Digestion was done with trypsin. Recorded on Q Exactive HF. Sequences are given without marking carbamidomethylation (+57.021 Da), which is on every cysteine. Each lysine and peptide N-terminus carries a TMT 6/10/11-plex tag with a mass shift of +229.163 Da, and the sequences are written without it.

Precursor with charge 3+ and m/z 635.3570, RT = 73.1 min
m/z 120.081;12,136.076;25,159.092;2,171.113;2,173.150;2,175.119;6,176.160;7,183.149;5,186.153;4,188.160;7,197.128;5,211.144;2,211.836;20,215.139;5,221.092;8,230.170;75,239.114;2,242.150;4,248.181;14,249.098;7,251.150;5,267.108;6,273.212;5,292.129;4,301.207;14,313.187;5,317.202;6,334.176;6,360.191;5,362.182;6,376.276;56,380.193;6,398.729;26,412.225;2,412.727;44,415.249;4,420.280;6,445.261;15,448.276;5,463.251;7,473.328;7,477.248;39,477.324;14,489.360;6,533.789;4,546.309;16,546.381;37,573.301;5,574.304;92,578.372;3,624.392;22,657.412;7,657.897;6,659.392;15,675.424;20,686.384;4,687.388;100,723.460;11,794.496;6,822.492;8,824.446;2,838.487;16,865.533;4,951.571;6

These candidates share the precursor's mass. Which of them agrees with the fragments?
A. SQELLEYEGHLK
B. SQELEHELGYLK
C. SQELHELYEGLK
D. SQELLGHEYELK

Answer: C

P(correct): 99%
Explained peaks: {"687.39": "b4+", "574.30": "b3+", "230.17": "intact tag", "376.28": "y1+", "412.73": "b5++", "477.25": "b6++", "546.38": "y3+", "136.08": "imm. Y", "675.42": "y4+", "838.49": "y5+", "546.31": "a3+", "445.26": "b2+", "659.39": "a4+", "657.41": "y4-H2O+", "249.10": "int. HE-H2O", "317.20": "b1+", "489.36": "y2+", "951.57": "y6+", "362.18": "int. ELH-H2O", "380.19": "int. ELH", "267.11": "int. HE", "251.15": "int. LH", "533.79": "b7++", "824.45": "b5+", "239.11": "int. HE-CO", "171.11": "int. GL"}